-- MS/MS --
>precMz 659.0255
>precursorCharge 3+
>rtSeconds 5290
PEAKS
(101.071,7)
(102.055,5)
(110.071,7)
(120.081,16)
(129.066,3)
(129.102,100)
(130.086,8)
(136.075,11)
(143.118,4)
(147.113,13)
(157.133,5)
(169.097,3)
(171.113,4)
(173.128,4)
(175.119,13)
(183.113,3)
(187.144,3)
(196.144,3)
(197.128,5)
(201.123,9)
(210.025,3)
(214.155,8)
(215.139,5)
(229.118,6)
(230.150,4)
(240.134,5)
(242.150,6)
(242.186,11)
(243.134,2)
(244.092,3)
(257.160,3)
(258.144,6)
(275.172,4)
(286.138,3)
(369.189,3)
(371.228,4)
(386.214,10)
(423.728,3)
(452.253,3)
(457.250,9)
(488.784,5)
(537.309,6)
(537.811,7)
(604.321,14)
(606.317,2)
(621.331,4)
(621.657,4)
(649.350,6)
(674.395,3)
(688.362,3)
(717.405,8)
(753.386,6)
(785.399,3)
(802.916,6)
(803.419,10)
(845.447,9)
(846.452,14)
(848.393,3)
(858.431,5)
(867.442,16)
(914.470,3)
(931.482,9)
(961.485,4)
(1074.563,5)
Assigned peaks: [(147.113, "y1"), (275.172, "y2"), (803.419, "y7"), (931.482, "y8"), (753.386, "y13++"), (802.916, "y14++"), (867.442, "y15++"), (621.331, "y16+++"), (242.186, "b2"), (371.228, "b3"), (129.102, "y1-H2O"), (130.086, "y1-NH3"), (257.160, "y2-H2O"), (258.144, "y2-NH3"), (858.431, "y15-H2O++"), (101.071, "imm Q"), (102.055, "imm E")]
Peptide: LKEVMDSLKQETQGLQK
Match confidence: 0.99
Other candidates: -
Modifications: none | Molecular formula: C84H147N23O29S | Monoisotopic mass: 1974.0456 Da | Precursor error: +4.6 ppm | Bond coverage: 8 of 16 | Taxon: Homo sapiens | Residues the ladder does not order: M5-K9, E11-L15

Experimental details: Sample source (organism): Homo sapiens. Sample conditions: strain: primary erythroid progenitor (CFU-E) cells; material: whole cell lysate; clinical group: healthy donor; treatment: unstimulated, growth factor deprived; method: label-free LC-MS/MS, Q Exactive. The protease here was trypsin. Fragmentation | HCD.